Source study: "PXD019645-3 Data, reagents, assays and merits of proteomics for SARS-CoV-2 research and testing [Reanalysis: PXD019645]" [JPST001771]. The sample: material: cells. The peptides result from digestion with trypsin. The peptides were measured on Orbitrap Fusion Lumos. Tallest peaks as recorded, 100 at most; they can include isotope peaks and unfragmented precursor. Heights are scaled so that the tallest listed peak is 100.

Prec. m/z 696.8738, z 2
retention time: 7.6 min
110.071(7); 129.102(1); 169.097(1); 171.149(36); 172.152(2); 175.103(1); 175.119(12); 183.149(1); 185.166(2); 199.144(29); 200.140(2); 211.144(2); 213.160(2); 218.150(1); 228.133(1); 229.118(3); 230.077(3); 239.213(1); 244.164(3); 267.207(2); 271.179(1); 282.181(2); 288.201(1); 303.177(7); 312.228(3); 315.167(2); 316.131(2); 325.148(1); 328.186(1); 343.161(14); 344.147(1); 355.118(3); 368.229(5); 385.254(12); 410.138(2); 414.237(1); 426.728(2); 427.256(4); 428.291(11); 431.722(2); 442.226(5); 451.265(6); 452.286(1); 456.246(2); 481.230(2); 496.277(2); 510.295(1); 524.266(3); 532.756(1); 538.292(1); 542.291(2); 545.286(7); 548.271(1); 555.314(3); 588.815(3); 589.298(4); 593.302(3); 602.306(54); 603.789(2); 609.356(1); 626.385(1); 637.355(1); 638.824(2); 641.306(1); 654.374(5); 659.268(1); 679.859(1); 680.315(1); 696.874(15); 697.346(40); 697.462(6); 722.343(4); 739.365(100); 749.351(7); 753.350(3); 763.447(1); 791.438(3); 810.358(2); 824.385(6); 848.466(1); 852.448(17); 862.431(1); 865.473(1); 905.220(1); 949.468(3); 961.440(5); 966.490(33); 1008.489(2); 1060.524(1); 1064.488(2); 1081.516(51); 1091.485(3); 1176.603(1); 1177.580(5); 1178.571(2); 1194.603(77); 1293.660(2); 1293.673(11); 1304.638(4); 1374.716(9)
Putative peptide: VVLDNIHGC(+57.02)PLR
Est. probability: 0.99
Molecular formula: C60H101N19O17S
Matched intensity: 76%
Observed mass: 1391.733 Da
Residues whose order the peaks leave open: none
Peak labels: 175.119 is y1, 288.201 is y2, 385.254 is y3, 545.286 is y4, 602.306 is y5, 739.365 is y6, 852.448 is y7, 426.728 is y7(2+), 966.490 is y8, 1081.516 is y9, 1194.603 is y10, 1293.673 is y11, 199.144 is b2, 312.228 is b3, 427.256 is b4, 654.374 is b6, 791.438 is b7, 848.466 is b8, 1008.489 is b9, 271.179 is y2-NH3, 368.229 is y3-NH3, 722.343 is y6-NH3, 949.468 is y8-NH3, 1064.488 is y9-NH3, 1177.580 is y10-NH3, 638.824 is y11-NH3(2+), 524.266 is b5-NH3, 637.355 is b6-NH3, 171.149 is a2, 626.385 is a6, 763.447 is a7, 696.874 is prec(2+), 183.149 is internal PL-CO, 185.166 is internal VL-CO, 200.140 is internal NI-CO, 211.144 is internal PL, 213.160 is internal VL, 228.133 is internal NI, 229.118 is internal LD, 230.077 is internal DN, 328.186 is internal VLD, 343.161 is internal LDN, 355.118 is internal HGC(+57.02), 442.226 is internal VLDN, 456.246 is internal LDNI, 110.071 is H immonium, 172.152 is a2 isotope